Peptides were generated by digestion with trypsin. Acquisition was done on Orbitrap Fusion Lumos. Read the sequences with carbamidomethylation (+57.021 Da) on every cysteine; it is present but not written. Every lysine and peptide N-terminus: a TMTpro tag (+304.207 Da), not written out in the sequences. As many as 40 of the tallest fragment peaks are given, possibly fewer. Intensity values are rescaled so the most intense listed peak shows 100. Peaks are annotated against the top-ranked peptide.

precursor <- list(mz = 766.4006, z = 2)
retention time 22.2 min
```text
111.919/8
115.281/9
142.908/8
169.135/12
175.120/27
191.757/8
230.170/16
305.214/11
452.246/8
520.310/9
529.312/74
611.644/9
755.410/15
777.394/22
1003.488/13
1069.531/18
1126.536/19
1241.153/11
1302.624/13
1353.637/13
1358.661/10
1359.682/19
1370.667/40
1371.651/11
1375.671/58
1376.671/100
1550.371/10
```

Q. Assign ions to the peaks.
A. y1 +R (175.120), y5 (529.312), y7 +PE (755.410), y11 (1126.536), b3 +TGG (520.310), b5 +PC (777.394), b7 +PE (1003.488), tag ion (305.214)

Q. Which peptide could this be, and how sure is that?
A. TGGPCPEPVASR - 0.99